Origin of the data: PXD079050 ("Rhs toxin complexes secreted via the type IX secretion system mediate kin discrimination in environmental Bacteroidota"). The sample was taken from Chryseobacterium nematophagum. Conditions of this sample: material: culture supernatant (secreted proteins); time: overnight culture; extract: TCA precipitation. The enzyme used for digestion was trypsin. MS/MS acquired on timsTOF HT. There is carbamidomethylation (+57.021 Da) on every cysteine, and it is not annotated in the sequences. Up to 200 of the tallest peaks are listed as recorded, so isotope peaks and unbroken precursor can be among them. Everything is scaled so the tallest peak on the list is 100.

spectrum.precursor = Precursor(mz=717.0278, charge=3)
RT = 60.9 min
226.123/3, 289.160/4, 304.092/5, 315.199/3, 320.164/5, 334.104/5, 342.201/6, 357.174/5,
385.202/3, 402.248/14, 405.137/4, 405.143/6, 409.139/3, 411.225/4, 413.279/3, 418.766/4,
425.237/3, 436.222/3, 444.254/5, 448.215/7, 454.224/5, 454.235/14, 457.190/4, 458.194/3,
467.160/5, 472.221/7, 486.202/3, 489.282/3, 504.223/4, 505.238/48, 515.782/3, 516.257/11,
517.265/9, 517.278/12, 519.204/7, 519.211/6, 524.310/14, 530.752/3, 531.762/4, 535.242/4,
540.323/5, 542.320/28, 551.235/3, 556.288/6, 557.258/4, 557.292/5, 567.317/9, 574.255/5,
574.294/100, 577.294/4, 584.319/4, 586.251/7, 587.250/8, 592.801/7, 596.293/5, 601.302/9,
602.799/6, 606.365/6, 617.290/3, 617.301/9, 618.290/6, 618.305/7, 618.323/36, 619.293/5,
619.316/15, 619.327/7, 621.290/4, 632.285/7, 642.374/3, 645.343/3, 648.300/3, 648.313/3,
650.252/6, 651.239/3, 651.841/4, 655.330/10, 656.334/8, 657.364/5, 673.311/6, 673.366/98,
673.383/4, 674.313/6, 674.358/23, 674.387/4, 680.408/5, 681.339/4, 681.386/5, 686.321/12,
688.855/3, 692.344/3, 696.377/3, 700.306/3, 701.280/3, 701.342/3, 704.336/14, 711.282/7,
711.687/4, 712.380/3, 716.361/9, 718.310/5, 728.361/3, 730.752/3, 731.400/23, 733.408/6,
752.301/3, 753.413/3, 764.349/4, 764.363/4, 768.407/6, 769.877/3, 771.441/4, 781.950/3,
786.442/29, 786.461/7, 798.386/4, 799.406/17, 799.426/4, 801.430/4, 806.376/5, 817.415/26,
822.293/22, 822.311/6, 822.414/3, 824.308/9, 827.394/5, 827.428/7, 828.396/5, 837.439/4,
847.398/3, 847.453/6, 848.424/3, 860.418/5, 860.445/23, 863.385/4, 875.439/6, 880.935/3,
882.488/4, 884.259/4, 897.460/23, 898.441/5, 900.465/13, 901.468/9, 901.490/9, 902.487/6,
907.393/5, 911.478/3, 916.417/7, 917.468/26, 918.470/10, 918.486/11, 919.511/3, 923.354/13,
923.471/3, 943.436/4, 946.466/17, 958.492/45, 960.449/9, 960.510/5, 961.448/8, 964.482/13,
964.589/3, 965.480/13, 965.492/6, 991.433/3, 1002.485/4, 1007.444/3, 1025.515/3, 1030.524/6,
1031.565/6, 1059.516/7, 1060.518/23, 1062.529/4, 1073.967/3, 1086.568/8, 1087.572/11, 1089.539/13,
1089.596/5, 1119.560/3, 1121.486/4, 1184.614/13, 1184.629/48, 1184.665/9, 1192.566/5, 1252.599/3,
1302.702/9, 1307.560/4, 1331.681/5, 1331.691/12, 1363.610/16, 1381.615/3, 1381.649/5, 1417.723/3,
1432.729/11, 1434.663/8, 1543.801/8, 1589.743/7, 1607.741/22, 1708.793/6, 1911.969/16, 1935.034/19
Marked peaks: 289.160 y2, 342.201 b3, 402.248 y3, 467.160 internal YMGD, 517.278 y4, 519.211 internal PEEY, 524.310 b5-18, 542.320 b5, 556.288 y5-18, 557.258 y5-17, 557.292 y5-18 13C, 574.294 y5, 618.290 y11-17^2, 650.252 internal PEEYM, 673.366 y6, 768.407 b7, 786.442 y7, 897.460 b8, 901.490 y8, 902.487 y8 13C, 958.492 y9, 1060.518 b9, 1089.539 y10, 1252.599 y11, 1363.610 b12, 1381.649 y12, 1589.743 y14-18, 1607.741 y14, 1708.793 y15
Matches:
- LEVVTPEEYMGDIVGDLNR	0.99
Chemical formula: C93H149N23O33S
Mass error: +9.6 ppm
Intensity explained: 30%
Bonds covered: 14 of 18
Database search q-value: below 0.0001
Protein's organism: Chryseobacterium nematophagum
Measured neutral mass: 2148.062 Da